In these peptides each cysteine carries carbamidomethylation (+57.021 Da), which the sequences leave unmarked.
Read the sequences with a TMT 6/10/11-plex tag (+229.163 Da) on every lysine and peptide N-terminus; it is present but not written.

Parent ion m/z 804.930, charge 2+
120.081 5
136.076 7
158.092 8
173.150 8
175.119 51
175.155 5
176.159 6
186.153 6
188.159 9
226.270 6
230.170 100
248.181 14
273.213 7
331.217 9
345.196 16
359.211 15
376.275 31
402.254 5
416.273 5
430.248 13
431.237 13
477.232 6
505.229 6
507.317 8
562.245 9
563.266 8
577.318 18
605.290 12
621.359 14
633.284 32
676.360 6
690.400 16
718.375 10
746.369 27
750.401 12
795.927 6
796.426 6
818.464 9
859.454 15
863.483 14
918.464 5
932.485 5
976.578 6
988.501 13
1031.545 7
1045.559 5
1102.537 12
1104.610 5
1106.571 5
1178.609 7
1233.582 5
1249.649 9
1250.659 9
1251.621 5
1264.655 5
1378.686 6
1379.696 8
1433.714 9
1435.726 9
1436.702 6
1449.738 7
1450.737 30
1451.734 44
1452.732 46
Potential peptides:
#1 DCGAILENMK | 0.99
Modified residues: only the fixed ones | Calculated mass: 1607.8417 Da | Bond coverage: 9 of 9 | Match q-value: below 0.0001 | Protein match: WD repeat-containing protein 19 (WDR19, Q8NEZ3) | Protein positions: 845-854 | Taxon: Homo sapiens | Neutral mass: 1607.845 Da
Fragment ions: 376.28 y1, 507.32 y2, 621.36 y3, 750.40 y4, 863.48 y5, 976.58 y6, 1264.66 y9, 345.20 b1, 505.23 b2, 562.25 b3, 633.28 b4, 746.37 b5, 859.45 b6, 988.50 b7, 1102.54 b8, 1233.58 b9, 477.23 a2, 605.29 a4, 718.38 a5, 795.93 precursor-18^2, 796.43 precursor-17^2, 230.17 tag ion

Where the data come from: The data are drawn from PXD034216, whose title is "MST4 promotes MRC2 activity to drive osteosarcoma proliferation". The sample derives from Homo sapiens. Sample details: strain: SaOS-2; material: osteosarcoma cells; tmt mix: MST4 overexpression and empty vector control, three replicates each. The protease used was trypsin. Mass spectrometer Orbitrap Fusion, fragmentation HCD.